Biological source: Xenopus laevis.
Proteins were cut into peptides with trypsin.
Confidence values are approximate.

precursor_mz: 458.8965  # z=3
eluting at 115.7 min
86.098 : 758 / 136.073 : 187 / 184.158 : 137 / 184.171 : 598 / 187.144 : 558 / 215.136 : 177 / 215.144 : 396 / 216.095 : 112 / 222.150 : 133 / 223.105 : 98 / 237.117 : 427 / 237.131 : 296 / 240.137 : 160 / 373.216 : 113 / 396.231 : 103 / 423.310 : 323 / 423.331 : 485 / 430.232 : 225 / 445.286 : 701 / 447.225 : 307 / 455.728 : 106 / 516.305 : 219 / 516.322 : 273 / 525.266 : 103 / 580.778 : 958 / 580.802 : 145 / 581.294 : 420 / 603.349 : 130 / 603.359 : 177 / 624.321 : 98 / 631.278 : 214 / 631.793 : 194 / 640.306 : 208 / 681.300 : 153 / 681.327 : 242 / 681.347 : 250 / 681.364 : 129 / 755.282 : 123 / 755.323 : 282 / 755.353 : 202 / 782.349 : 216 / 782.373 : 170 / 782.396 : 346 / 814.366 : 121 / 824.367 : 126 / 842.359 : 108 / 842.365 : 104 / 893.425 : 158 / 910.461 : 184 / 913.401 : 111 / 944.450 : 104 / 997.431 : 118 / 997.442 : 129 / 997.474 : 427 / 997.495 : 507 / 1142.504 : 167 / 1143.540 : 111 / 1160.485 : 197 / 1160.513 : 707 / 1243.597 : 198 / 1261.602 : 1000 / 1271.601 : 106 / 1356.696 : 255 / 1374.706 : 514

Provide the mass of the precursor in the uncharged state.
1373.668 Da, which is the difference m/z − 1.00728 multiplied by 3.

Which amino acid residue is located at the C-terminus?
K, that is, lysine.

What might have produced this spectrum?
1. ITYSQTGGHGPEK (almost certain)

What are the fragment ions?
373.216 is y3 +PEK | 430.232 is y4 +G | 624.321 is y6 +GH | 681.327 is y7 +G | 782.373 is y8 +T | 910.461 is y9 +Q | 455.728 is y9^2 | 997.474 is y10 +S | 1160.513 is y11 +Y | 580.778 is y11^2 | 1261.602 is y12 +T | 631.278 is y12^2 | 215.136 is b2 +IT | 893.425 is y9-NH3 | 1142.504 is y11-H2O | 1143.540 is y11-NH3 | 1243.597 is y12-H2O | 447.225 is b4-H2O | 187.144 is a2 | 216.095 is internal-SQ | 86.098 is imm L/I | 136.073 is imm Y

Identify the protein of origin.
Fibronectin (fn1, Q91740), residues 1571 to 1583; the same sequence is also encoded elsewhere (other genes: 3).